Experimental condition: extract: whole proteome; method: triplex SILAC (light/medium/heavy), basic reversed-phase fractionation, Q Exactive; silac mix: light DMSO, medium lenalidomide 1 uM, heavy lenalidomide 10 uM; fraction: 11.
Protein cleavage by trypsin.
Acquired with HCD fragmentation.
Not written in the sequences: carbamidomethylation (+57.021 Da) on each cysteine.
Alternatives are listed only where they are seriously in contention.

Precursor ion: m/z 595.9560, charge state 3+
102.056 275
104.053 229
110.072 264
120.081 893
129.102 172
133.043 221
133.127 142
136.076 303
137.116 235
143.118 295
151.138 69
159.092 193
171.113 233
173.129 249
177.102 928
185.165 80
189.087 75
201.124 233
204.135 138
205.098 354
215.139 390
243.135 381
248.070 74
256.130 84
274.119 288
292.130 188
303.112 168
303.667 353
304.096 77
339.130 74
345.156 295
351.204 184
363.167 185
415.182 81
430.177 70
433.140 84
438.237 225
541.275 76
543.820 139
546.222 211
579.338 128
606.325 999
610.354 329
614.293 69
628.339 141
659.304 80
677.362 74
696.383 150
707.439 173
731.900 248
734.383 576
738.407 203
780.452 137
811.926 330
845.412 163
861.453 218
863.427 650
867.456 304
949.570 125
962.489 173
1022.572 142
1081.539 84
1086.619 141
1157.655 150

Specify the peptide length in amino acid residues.
Residue count: 18.

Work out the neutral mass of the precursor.
The value is 1784.846 Da, the product of (m/z − 1.00728) and 3.

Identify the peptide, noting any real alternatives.
GFSAISCTVEGAPASFGK
Match probability: 99%
Not ruled out: nothing close

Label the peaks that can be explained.
102.056 = imm E, 120.081 = imm F, 129.102 = y1-H2O, 133.043 = imm C(cam), 173.129 = internal IS-CO, 177.102 = a2, 201.124 = internal IS, 204.135 = y2, 205.098 = b2, 248.070 = internal SC, 256.130 = internal PAS, 274.119 = b3-H2O, 292.130 = b3, 303.667 = y6²⁺, 345.156 = b4-H2O, 351.204 = y3, 363.167 = b4, 438.237 = y4, 606.325 = y6, 677.362 = y7, 734.383 = y8, 845.412 = y9-H2O, 863.427 = y9, 962.489 = y10

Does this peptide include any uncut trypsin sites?
No missed sites.

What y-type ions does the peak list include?
y2, y3, y4, y6, y7, y8, y9 and y10.